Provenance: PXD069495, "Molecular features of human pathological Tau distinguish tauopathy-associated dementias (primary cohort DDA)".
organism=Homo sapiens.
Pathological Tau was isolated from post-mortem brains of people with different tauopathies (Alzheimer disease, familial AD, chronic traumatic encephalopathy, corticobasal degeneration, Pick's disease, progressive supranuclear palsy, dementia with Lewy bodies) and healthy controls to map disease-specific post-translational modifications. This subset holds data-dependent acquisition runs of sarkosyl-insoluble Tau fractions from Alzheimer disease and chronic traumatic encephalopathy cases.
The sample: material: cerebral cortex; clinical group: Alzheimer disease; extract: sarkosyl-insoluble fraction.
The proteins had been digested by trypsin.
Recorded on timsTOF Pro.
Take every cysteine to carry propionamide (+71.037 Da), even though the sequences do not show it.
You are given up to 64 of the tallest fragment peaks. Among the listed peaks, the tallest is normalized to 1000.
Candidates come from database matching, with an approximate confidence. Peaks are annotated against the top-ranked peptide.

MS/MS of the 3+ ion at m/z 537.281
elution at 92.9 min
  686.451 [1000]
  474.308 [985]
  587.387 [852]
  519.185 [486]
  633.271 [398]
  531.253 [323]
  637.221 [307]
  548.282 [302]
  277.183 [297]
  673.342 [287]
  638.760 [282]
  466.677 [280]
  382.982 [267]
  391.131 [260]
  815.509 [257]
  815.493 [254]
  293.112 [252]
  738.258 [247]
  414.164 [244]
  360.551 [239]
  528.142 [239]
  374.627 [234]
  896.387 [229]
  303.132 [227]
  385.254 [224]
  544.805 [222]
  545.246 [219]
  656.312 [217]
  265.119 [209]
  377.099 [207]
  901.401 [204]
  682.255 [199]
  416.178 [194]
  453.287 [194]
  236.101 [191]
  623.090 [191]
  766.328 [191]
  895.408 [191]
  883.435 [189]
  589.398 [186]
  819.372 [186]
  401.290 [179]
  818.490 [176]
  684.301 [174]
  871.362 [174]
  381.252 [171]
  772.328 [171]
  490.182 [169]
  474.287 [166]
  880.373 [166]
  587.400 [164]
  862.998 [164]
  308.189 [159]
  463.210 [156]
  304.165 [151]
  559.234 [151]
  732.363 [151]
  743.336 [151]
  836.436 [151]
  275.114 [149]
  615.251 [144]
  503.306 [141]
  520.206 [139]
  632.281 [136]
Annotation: 686.451 y6 | 474.308 y4 | 587.387 y5 | 519.185 b4 | 391.131 b3 | 815.493 y7 | 615.251 b5-NH3 | 632.281 b5
ID: TDCQIYEVLSVIR, 99%
Modifications: only the fixed ones
Chemical formula: C70H116N18O23S
Monoisotopic mass: 1608.8181 Da
Intensity explained: 26%
Cleavages seen: 7 of 12
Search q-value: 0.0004
Protein: Dihydropyrimidinase-related protein 2 (DPYSL2, Q16555)
Position in protein: 177-189
Measured neutral mass: 1608.821 Da